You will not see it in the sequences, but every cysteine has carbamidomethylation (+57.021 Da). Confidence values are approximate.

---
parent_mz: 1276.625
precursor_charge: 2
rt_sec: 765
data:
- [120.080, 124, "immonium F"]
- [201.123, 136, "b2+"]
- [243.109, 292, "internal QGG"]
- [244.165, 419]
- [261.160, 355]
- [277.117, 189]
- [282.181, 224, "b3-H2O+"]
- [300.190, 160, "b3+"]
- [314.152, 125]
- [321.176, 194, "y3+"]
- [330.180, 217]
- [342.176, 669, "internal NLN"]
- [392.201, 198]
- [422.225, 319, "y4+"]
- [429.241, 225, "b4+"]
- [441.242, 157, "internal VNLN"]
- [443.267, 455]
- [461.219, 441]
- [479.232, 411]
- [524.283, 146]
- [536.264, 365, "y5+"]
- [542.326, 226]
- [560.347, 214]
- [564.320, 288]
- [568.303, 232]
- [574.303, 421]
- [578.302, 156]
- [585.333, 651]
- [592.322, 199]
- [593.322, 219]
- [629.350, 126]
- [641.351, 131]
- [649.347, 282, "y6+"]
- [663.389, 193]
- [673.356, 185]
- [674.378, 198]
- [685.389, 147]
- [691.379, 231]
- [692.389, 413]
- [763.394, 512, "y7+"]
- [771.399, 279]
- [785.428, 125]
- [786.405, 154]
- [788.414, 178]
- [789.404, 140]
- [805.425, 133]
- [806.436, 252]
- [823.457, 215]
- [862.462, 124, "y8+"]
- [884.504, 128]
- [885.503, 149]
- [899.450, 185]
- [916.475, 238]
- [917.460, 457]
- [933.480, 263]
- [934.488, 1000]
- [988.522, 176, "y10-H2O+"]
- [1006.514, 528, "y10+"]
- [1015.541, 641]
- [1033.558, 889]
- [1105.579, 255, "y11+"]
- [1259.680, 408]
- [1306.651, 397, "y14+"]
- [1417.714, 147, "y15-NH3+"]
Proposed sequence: LSVEFEANDLQGGSVGSVNLNTSSK (very high)
Modifications: none
Molecular formula: C107H174N30O42
Theoretical neutral mass: 2551.2402 Da
Share of listed intensity explained: 29%
Bond coverage: 12 of 24
Neutral mass: 2551.235 Da
Order not fixed by the main ion series: L1-S2, F5-Q11, G12-S14, G16-S17, S23-K25

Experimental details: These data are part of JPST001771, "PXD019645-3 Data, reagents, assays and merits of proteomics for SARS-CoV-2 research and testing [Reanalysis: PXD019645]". Protease: trypsin. Recorded on Orbitrap Fusion Lumos.